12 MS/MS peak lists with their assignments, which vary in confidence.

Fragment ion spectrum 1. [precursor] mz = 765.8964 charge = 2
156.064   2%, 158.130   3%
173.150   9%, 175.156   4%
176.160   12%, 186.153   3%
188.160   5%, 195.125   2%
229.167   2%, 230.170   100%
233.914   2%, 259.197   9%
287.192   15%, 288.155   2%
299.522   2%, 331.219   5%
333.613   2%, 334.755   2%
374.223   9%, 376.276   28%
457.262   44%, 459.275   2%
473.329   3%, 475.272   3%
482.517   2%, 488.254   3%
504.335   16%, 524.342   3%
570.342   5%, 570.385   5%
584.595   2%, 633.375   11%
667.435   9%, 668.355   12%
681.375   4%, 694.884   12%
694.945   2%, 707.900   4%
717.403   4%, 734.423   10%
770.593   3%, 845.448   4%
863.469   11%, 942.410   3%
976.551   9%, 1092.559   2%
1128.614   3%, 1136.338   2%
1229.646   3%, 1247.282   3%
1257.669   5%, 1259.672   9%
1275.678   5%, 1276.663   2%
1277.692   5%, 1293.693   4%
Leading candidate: [TMT6plex]-GST[Phospho]IETEQK[TMT6plex] [0.95]
Fragment matches:
376.276: y1
504.335: y2
633.375: y3
734.423: y4
863.469: y5
976.551: y6
287.192: b1
374.223: b2
717.403: y4-NH3
457.262: b3-H3PO4
570.342: b4-H3PO4
259.197: a1
230.170: intact tag

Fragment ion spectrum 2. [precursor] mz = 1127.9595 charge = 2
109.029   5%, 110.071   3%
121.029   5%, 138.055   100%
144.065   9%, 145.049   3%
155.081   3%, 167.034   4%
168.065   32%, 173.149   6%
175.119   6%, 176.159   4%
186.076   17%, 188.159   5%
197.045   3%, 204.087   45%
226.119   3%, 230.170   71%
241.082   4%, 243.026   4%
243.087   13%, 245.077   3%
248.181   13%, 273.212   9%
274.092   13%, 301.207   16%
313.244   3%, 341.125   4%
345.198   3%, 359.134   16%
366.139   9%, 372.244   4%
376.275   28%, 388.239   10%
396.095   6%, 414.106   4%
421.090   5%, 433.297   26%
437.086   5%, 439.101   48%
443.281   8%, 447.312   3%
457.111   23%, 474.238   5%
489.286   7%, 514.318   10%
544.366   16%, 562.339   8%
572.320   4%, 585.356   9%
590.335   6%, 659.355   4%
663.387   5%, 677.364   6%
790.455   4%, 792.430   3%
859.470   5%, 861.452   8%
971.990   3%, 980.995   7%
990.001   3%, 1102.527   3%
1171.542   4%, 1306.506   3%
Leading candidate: [TMT6plex]-ASTTSLS[Phospho]GS[Phospho]DS[Phospho]ETEGK[TMT6plex] [0.95]
Fragment matches:
376.275: y1
433.297: y2
562.339: y3
663.387: y4
792.430: y5
301.207: b1
388.239: b2
489.286: b3
590.335: b4
677.364: b5
790.455: b6
861.452: y6-H3PO4
572.320: b4-H2O
659.355: b5-H2O
859.470: b7-H3PO4
273.212: a1
230.170: intact tag

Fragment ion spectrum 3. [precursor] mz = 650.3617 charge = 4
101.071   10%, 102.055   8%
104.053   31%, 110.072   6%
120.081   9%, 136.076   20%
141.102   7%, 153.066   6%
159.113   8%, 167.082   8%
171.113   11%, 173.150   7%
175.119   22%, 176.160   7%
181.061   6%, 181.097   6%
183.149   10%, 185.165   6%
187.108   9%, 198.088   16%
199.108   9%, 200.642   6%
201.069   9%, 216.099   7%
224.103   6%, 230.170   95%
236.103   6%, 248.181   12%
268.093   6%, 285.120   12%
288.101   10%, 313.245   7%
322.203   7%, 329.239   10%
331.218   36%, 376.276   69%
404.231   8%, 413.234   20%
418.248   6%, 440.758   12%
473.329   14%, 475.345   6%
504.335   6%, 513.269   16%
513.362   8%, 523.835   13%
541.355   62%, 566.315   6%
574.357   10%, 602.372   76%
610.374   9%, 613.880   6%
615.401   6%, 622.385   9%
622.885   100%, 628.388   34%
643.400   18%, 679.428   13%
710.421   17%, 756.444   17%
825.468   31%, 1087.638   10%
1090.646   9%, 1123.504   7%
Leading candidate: none found

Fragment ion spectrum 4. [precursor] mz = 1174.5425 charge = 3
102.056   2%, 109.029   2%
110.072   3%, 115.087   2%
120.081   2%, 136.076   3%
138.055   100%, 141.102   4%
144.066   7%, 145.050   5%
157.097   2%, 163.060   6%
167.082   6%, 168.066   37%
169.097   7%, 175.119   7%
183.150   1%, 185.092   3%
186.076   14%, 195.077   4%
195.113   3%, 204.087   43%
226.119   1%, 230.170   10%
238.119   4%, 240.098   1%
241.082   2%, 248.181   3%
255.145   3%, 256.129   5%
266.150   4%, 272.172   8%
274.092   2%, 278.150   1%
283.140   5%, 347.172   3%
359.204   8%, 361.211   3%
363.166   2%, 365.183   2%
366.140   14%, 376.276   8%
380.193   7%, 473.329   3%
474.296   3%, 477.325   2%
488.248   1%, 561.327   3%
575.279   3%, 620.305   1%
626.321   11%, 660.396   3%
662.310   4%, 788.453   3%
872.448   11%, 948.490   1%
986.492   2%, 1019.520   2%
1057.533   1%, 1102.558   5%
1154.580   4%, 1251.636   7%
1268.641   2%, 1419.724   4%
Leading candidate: unidentified

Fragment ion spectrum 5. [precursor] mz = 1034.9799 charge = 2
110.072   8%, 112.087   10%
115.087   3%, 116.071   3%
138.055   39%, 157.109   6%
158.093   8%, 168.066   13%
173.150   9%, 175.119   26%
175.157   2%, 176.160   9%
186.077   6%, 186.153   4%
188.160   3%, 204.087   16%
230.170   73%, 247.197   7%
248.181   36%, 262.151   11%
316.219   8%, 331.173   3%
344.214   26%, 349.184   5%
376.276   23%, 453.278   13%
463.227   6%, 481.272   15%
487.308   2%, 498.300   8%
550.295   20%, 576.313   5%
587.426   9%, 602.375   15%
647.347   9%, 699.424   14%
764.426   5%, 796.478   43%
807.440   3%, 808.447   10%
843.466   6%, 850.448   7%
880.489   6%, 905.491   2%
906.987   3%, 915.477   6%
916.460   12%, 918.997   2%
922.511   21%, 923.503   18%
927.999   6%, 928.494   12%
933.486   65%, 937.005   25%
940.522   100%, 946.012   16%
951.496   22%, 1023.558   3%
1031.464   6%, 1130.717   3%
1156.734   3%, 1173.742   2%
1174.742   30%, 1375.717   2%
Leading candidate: [TMT6plex]-NHS[Phospho]GSRT[Phospho]PPVALNSSR [0.60]; or [TMT6plex]-NHSGS[Phospho]RT[Phospho]PPVALNSSR [0.40]
Fragment matches, taking the likeliest candidate:
175.119: y1
262.151: y2
349.184: y3
463.227: y4
576.313: y5
647.347: y6
843.466: y8
940.522: y9
344.214: b1
481.272: b2
157.109: y1-H2O
158.093: y1-NH3
331.173: y3-H2O
922.511: y9-H2O
923.503: y9-NH3
1023.558: y10-H3PO4
550.295: b3-H3PO4
850.448: b6-H3PO4
1031.464: b7-H3PO4
316.219: a1
453.278: a2
110.072: imm H
112.087: imm R-NH3
230.170: intact tag

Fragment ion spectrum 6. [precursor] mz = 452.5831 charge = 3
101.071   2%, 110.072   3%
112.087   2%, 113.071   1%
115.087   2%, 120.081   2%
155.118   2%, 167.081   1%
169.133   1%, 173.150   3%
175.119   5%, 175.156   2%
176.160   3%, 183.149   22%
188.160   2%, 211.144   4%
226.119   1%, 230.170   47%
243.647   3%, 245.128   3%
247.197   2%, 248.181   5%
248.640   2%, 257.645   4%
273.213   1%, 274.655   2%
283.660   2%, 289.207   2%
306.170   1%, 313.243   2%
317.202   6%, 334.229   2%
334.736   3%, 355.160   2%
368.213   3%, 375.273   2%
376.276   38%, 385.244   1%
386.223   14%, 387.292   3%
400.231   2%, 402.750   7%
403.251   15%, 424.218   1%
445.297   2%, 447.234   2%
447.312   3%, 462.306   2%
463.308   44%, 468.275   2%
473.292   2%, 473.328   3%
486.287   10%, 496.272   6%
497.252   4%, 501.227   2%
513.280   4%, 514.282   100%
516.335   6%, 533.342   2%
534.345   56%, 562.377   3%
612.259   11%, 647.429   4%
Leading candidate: [TMT6plex]-SS[Phospho]QPLASK[TMT6plex] [0.98]
Fragment matches:
376.276: y1
463.308: y2
534.345: y3
647.429: y4
317.202: b1
612.259: b3
445.297: y2-H2O
516.335: y3-H2O
386.223: b2-H3PO4
514.282: b3-H3PO4
289.207: a1
183.149: PL-CO internal
211.144: PL internal
226.119: QP internal
101.071: imm Q
230.170: intact tag

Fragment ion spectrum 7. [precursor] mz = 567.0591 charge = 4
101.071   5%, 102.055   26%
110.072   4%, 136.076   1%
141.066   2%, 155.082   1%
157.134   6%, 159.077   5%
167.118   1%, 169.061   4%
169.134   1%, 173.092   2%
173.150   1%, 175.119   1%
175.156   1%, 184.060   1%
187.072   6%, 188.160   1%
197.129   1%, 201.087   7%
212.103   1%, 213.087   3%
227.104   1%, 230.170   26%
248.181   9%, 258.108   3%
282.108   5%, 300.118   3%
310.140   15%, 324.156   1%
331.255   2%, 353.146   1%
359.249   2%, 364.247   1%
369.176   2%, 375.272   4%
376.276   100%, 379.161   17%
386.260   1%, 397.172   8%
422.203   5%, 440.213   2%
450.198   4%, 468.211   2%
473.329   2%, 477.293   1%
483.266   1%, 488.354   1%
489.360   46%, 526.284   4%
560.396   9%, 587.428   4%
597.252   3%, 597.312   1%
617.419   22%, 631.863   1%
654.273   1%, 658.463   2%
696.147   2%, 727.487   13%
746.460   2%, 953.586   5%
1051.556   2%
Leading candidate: [TMT6plex]-K[TMT6plex]AS[Phospho]PEPPDSAEGALK[TMT6plex] isolated at M+1 [0.99]
Fragment matches:
376.276: y1
489.360: y2
560.396: y3
617.419: y4
746.460: y5
587.428: b1
658.463: b2
1051.556: b5
526.284: b5++
359.249: y1-NH3
727.487: b3-H3PO4
364.247: b3-H3PO4++
953.586: b5-H3PO4
477.293: b5-H3PO4++
631.863: b8-H3PO4++
141.066: SA-H2O internal
159.077: SA internal
169.061: EG-H2O internal
173.092: AE-CO internal
187.072: EG internal
201.087: AE internal
213.087: PD internal
227.104: PE internal
258.108: AEG internal
282.108: PDS-H2O internal
300.118: PDS internal
310.140: PPD internal
324.156: PEP internal
397.172: PPDS internal
468.211: PPDSA internal
597.252: PPDSAE internal
102.055: imm E
230.170: intact tag

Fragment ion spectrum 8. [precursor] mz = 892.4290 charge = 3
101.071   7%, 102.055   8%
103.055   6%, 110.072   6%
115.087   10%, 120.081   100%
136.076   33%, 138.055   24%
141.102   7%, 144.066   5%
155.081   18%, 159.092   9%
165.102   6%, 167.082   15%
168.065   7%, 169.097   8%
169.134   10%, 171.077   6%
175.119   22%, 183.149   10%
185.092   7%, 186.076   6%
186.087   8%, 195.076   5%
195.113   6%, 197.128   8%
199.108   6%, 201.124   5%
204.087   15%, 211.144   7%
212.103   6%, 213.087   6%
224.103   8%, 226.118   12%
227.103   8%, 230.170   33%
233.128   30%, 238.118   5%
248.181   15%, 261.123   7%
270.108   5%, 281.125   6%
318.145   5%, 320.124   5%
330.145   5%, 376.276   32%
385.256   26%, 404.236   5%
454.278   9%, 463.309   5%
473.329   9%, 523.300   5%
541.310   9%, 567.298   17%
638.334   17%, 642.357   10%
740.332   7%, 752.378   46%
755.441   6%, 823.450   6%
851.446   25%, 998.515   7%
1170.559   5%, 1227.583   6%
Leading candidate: [TMT6plex]-SSYANVFGDGPYSTFLTSS[Phospho]PIR [0.85]; or something else [0.15]
Fragment matches:
175.119: y1
385.256: y3
740.332: y6
404.236: b2
567.298: b3
638.334: b4
752.378: b5
851.446: b6
998.515: b7
1170.559: b9
1227.583: b10
454.278: y4-H3PO4
541.310: y5-H3PO4
642.357: y6-H3PO4
755.441: y7-H3PO4
823.450: a6
155.081: GP internal
183.149: PI-CO internal
186.087: AN internal
211.144: PI internal
233.128: PY-CO internal
261.123: PY internal
270.108: DGP internal
318.145: GPY internal
320.124: FGD internal
120.081: imm F
136.076: imm Y
230.170: intact tag

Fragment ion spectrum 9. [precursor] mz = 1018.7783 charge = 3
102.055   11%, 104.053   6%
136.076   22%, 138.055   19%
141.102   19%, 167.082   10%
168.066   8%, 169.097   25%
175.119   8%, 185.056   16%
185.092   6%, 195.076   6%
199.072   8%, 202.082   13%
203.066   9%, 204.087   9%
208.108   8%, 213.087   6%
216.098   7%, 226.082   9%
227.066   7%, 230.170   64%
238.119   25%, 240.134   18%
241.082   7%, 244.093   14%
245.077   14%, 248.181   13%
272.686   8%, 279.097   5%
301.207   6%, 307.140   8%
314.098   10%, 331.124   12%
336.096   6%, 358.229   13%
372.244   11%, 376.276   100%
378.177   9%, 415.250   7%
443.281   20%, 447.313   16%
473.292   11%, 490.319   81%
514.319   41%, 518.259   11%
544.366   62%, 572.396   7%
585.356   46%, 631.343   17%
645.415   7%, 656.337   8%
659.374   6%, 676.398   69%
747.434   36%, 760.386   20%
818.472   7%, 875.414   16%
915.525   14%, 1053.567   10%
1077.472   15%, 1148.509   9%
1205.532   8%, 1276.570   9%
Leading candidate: unassigned

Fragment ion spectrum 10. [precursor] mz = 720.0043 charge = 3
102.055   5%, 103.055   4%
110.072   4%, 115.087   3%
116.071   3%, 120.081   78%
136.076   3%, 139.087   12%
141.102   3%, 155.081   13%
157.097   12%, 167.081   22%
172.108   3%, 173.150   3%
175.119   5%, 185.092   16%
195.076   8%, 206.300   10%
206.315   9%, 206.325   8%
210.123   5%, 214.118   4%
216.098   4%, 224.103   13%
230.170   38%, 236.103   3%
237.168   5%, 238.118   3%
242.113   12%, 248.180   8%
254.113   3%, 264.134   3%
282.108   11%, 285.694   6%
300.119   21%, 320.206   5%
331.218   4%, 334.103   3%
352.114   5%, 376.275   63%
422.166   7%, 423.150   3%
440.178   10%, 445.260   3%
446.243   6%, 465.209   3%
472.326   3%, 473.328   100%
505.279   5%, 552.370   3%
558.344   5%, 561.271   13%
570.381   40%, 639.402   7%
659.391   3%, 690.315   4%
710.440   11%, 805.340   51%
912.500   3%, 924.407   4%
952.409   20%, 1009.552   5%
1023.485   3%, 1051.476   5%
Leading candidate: [TMT6plex]-TDDEDFVPSDAS[Phospho]PPK[TMT6plex] [0.99]
Fragment matches:
376.275: y1
473.328: y2
237.168: y2++
570.381: y3
285.694: y3++
331.218: b1
446.243: b2
561.271: b3
690.315: b4
805.340: b5
952.409: b6
1051.476: b7
552.370: y3-H2O
639.402: y4-H3PO4
320.206: y4-H3PO4++
710.440: y5-H3PO4
912.500: y7-H3PO4
1009.552: y8-H3PO4
505.279: y8-H3PO4++
924.407: a6
1023.485: a7
157.097: PS-CO internal
167.081: PS-H2O internal
185.092: PS internal
282.108: PSD-H2O internal
300.119: PSD internal
102.055: imm E
120.081: imm F
230.170: intact tag

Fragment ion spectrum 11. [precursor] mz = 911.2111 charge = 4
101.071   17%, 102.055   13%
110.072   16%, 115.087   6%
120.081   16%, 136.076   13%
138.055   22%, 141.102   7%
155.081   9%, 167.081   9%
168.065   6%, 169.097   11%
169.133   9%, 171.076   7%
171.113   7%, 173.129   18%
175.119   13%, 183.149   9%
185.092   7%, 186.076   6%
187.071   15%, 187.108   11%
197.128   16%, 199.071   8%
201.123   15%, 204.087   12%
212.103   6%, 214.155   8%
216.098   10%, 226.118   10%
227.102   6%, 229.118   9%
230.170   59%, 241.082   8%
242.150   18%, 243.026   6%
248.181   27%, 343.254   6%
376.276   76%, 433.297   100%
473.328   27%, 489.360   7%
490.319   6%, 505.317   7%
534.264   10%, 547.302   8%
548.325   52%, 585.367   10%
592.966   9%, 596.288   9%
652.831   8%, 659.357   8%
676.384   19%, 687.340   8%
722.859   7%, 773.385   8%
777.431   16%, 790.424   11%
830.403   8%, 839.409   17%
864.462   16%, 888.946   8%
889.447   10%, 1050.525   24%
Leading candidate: none found

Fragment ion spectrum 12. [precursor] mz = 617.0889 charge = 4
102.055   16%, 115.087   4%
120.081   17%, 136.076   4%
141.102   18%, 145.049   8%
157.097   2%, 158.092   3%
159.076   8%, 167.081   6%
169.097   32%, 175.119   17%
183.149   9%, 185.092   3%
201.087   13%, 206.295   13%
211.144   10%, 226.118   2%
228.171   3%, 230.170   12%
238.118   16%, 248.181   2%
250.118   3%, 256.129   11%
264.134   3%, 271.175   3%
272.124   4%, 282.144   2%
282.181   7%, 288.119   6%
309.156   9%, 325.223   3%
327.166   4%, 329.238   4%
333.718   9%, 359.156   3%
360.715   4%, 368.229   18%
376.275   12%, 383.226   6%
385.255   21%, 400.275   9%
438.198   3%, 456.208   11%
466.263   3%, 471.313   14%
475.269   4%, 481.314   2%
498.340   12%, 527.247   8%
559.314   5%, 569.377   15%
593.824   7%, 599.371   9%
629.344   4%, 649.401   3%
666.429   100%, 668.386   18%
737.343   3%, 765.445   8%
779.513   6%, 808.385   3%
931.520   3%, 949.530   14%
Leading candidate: [TMT6plex]-VAAQS[Phospho]PPSPASAEALLPALPLR [0.98]
Fragment matches:
175.119: y1
385.255: y3
498.340: y4
569.377: y5
666.429: y6
333.718: y6++
779.513: y7
329.238: b1
400.275: b2
471.313: b3
599.371: b4
158.092: y1-NH3
271.175: y2-NH3
368.229: y3-NH3
481.314: y4-NH3
649.401: y6-NH3
668.386: b5-H3PO4
765.445: b6-H3PO4
949.530: b8-H3PO4
141.102: PA-CO internal
157.097: PS-CO internal
159.076: AS internal
167.081: PS-H2O internal
169.097: PA internal
183.149: LP-CO internal
185.092: PS internal
201.087: AE internal
211.144: LP internal
238.118: SPA-H2O internal
256.129: SPA internal
264.134: PPS-H2O internal
272.124: AEA internal
282.144: PPS internal
282.181: LPA internal
288.119: SAE internal
327.166: PASA internal
359.156: ASAE internal
456.208: PASAE internal
527.247: PASAEA internal
102.055: imm E
230.170: intact tag

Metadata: Species: Homo sapiens. Run on Q Exactive.